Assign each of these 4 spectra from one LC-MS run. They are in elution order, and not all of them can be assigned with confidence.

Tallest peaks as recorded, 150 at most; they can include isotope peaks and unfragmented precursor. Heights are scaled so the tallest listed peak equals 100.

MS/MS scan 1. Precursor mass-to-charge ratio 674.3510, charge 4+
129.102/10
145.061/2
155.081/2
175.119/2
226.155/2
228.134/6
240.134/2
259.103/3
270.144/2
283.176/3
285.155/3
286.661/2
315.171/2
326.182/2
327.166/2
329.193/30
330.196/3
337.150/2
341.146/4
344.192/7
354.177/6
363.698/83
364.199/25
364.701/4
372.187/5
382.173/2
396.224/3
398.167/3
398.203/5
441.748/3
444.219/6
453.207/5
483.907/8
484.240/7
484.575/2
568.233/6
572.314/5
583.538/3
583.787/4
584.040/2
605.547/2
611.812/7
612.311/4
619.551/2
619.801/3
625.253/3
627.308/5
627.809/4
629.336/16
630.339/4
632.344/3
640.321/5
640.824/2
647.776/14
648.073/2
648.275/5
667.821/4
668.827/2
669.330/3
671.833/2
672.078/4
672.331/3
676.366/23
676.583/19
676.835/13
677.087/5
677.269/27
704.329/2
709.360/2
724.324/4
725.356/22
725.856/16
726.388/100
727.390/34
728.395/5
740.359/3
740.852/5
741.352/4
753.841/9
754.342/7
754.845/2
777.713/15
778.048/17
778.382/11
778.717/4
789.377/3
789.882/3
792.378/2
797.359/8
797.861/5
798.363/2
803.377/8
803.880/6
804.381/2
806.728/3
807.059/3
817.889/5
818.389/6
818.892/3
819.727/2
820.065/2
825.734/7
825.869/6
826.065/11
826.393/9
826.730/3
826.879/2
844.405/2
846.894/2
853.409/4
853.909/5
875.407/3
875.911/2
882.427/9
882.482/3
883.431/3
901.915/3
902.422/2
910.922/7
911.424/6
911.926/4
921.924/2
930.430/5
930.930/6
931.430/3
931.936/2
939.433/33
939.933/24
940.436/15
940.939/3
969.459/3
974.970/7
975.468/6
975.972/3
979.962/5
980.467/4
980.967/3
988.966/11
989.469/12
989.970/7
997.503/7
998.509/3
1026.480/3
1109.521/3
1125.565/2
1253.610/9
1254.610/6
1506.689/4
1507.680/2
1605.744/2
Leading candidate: unknown
Observed mass: 2693.375 Da

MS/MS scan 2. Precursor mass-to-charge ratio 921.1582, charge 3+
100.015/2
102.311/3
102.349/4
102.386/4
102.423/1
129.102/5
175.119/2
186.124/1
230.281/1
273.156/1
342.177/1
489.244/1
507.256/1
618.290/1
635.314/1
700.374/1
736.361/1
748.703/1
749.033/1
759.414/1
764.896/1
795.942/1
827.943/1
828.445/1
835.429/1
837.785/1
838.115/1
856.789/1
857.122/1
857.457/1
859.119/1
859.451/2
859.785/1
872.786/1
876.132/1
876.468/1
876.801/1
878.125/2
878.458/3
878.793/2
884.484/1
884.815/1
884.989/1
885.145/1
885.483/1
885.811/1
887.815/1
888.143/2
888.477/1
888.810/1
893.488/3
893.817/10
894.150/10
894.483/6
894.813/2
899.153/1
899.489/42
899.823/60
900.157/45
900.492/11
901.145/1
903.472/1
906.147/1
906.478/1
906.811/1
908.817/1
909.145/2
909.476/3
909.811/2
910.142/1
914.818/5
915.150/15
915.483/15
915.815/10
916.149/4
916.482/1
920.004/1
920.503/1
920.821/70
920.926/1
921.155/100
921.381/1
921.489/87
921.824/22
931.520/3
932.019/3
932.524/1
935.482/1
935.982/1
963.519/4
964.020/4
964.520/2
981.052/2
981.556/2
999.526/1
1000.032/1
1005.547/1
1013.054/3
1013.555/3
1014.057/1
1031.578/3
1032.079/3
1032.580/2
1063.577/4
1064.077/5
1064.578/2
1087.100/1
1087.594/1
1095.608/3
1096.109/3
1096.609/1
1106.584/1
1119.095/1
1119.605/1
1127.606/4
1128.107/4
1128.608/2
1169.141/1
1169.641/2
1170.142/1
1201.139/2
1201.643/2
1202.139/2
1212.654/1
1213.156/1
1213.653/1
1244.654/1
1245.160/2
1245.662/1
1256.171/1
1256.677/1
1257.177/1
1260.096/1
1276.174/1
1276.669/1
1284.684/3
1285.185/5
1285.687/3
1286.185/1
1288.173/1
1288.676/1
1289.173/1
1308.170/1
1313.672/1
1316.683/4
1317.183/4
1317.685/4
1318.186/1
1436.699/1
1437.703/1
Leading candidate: no confident match
Observed mass: 2760.453 Da

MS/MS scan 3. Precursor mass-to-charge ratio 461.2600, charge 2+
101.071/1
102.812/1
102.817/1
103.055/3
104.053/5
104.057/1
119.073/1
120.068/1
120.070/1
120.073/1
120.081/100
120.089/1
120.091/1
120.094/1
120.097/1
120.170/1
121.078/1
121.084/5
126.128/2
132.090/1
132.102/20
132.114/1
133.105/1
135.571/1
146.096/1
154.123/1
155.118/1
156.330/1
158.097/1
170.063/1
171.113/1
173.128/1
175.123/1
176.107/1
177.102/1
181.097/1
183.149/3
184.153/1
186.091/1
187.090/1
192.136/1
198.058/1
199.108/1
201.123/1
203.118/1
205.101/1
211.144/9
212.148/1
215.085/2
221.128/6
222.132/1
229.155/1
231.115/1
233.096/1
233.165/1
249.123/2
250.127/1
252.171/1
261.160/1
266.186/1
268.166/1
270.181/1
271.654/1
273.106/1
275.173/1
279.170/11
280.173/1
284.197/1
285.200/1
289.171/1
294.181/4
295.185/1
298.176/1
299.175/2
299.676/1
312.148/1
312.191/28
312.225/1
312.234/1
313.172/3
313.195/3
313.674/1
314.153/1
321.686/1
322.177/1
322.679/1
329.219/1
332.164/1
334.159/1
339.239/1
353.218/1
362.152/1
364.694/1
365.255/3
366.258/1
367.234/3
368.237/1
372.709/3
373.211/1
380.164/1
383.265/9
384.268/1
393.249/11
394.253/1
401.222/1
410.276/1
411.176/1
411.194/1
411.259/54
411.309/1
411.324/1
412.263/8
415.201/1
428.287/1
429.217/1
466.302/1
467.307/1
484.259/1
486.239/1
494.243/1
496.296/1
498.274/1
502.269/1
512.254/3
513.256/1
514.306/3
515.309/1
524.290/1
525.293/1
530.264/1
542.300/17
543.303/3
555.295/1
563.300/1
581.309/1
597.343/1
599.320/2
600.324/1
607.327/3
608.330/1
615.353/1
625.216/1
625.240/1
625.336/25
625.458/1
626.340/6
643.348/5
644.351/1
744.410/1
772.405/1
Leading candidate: unknown
Observed mass: 920.505 Da

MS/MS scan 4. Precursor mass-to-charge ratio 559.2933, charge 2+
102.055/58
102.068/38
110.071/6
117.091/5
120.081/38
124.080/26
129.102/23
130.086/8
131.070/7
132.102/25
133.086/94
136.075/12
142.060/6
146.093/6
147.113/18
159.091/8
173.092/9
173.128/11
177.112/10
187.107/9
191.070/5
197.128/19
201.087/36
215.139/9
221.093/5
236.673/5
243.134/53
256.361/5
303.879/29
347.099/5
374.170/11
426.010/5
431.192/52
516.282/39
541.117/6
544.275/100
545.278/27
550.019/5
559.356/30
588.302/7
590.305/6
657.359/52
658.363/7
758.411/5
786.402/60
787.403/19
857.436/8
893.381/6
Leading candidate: no reliable match
Observed mass: 1116.572 Da

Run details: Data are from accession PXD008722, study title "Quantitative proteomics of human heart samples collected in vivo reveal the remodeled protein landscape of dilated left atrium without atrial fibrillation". Taxonomy: Homo sapiens. Sample details: material: right atrium biopsy; clinical group: mitral valve regurgitation; fraction: 5. Protease: trypsin. MS/MS on Q Exactive, fragmentation by HCD.